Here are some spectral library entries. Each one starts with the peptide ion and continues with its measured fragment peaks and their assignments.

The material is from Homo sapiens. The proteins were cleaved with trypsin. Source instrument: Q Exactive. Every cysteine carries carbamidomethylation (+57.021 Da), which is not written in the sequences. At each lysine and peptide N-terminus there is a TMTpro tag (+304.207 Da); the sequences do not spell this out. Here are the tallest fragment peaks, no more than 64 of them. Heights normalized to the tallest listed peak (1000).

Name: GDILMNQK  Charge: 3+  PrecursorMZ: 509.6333
305.215/132 "tag ion";
323.225/145;
388.288/106;
426.300/59;
451.321/505 "y1";
477.262/545 "b2";
562.351/119 "a3";
579.377/84 "y2";
590.345/835 "b3";
676.395/124 "y3-NH3";
693.420/253 "y3";
703.430/1000 "b4";
807.437/123 "y4-NH3";
834.469/137 "b5";
959.158/190;
1075.386/193
ID confidence: 0.99